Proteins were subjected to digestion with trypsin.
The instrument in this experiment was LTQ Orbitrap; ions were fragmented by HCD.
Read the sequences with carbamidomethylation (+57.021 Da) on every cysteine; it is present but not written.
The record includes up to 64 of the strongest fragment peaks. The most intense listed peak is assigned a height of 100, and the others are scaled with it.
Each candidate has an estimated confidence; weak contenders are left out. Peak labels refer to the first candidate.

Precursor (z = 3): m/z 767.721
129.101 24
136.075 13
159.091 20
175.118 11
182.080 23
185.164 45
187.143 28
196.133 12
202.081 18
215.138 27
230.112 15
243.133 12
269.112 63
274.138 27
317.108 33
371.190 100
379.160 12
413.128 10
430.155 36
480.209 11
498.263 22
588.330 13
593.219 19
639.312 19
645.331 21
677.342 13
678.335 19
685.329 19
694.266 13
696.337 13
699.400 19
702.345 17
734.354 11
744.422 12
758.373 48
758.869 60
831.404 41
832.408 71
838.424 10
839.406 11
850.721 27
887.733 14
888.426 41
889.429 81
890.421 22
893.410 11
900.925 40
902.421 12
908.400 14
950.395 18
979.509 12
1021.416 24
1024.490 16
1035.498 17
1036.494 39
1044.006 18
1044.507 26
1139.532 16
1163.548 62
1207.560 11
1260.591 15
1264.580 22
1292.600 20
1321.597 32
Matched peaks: 838.424 -> y8, 1139.532 -> y10 +DW, 900.925 -> y16^2, 1044.006 -> y19^2 +SAK, 696.337 -> y19^3, 215.138 -> b2 +TL, 129.101 -> y1-H2O, 274.138 -> y3-NH3, 230.112 -> y5-H2O^2, 1035.498 -> y19-NH3^2, 187.143 -> a2, 136.075 -> Y immonium, 159.091 -> W immonium, 1044.507 -> y19^2+i
Ranked matches:
1. TLSAKPAEVQHDWYVVDASGK, probability 90%
Monoisotopic mass: 2300.1437 Da
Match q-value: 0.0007
Order taken from the database: T1-L2, S3-K5, P6-H11, D12-W13, Y14-K21